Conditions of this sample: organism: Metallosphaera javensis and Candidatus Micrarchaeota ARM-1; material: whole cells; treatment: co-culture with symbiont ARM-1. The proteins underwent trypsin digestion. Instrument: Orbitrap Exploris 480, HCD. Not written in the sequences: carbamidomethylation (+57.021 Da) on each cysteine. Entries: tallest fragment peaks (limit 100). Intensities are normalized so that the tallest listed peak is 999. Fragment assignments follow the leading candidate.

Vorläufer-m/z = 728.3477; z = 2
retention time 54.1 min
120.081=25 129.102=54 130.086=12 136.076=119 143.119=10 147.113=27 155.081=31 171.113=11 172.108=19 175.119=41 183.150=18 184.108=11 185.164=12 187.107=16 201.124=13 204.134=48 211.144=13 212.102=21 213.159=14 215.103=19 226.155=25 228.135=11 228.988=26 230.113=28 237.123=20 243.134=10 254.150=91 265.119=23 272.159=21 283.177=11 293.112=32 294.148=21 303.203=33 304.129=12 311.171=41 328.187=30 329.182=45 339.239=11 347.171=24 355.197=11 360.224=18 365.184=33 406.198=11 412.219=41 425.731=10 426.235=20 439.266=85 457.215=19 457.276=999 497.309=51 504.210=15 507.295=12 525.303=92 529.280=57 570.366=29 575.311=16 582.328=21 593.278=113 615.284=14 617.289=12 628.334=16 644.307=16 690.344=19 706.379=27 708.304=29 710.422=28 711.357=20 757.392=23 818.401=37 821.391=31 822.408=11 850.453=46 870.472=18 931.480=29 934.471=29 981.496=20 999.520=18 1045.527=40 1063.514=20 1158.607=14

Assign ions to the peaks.
y1+ 147.11, y2+ 294.15, y3+ 365.18, y5+ 593.28, y6+ 708.30, y7+ 821.39, y8+ 934.47, y9+ 1063.51, b3+ 230.11, y1-H2O+ 129.10, y1-NH3+ 130.09, y5-CH4SO+ 529.28, y6-CH4SO+ 644.31, y7-CH4SO+ 757.39, y8-CH4SO+ 870.47, y9-CH4SO+ 999.52, b3-H2O+ 212.10, b5-H2O+ 504.21, b6-H2O+ 617.29, Imm-Y 136.08

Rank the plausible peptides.
AGTYELLDPMAM(ox)K [very strong]

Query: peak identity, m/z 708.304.
m/z 708.304 is due to y6+, that is, the last 6 residues (DPMAMK), charge 1+.

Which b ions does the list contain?
b3.